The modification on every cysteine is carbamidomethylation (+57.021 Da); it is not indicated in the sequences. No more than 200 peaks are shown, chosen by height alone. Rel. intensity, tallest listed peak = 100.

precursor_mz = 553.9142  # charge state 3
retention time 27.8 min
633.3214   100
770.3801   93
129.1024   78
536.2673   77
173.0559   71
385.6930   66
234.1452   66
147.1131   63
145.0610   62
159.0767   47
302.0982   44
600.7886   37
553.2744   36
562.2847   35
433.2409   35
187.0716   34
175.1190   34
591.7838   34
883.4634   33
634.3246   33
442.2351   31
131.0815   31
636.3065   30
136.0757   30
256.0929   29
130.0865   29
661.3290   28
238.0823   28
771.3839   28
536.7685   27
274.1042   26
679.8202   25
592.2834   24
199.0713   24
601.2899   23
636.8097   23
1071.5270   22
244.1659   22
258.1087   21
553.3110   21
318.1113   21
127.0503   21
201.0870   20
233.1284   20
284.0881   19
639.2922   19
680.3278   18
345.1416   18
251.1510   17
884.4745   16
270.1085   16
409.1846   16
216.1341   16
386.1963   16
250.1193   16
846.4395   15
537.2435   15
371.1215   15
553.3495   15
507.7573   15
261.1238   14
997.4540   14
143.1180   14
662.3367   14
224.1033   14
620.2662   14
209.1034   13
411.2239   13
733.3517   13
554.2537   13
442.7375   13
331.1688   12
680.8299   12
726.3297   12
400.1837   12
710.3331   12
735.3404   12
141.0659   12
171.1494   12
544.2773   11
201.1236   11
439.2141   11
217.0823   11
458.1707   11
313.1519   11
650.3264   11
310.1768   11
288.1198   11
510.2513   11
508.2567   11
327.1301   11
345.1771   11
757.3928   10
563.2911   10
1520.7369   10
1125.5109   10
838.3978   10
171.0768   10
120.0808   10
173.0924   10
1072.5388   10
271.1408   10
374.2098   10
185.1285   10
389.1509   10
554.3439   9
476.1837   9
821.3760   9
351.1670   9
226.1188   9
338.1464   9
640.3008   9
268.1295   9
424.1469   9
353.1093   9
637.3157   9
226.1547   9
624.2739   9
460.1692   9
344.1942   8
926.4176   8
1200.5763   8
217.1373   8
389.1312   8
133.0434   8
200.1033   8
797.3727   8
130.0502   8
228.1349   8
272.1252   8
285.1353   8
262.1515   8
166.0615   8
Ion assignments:
- 147.1131: y1
- 234.1452: y2
- 433.2409: y4
- 562.2847: y5
- 633.3214: y6
- 770.3801: y7
- 385.6930: y7^2
- 883.4634: y8
- 442.2351: y8^2
- 507.7573: y9^2
- 1071.5270: y10
- 536.2673: y10^2
- 1200.5763: y11
- 600.7886: y11^2
- 636.3065: y12^2
- 679.8202: y13^2
- 173.0559: b2
- 302.0982: b3
- 389.1312: b4
- 460.1692: b5
- 129.1024: y1-H2O
- 130.0865: y1-NH3
- 216.1341: y2-H2O
- 344.1942: y3-H2O
- 345.1771: y3-NH3
- 173.0924: y3-NH3^2
- 544.2773: y5-H2O
- 591.7838: y11-H2O^2
- 735.3404: y14-H2O^2
- 284.0881: b3-H2O
- 371.1215: b4-H2O
- 145.0610: a2
- 274.1042: a3
- 131.0815: internal SA-CO
- 141.0659: internal SA-H2O
- 159.0767: internal SA
- 187.0716: internal GE
- 199.0713: internal ES-H2O
- 200.1033: internal AQ
- 201.0870: internal AE
- 209.1034: internal HA
- 217.0823: internal ES
- 251.1510: internal LH
- 258.1087: internal AEG
- 270.1085: internal ESA-H2O
- 272.1252: internal AEA
- 288.1198: internal ESA
- 318.1113: internal EGM
- 338.1464: internal HAE
- 345.1416: internal GESA
- 389.1509: internal AEGM
- 400.1837: internal AEAQ
- 409.1846: internal HAEA
- 439.2141: internal GMLH
- 386.1963: y7^2 iso1
- 442.7375: y8^2 iso1
- 508.2567: y9^2 iso1
- 536.7685: y10^2 iso1
- 563.2911: y5 iso1
- 592.2834: y11-H2O^2 iso1
- 601.2899: y11^2 iso1
- 634.3246: y6 iso1
- 636.8097: y12^2 iso1
- 637.3157: y12^2 iso2
- 680.3278: y13^2 iso1
- 680.8299: y13^2 iso2
- 771.3839: y7 iso1
- 884.4745: y8 iso1
- 1072.5388: y10 iso1
Putative peptide: N[Deamidated]GESAEGMLHAEAQSK, 0.99
PTMs: deamidation on N1; Elemental formula: C66H106N20O28S; Matched intensity: 68%; Protein's organism: Homo sapiens; Residues whose order the peaks leave open: N1-G2, A13-Q14

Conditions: Species of origin: Homo sapiens. Peptides were fragmented with HCD.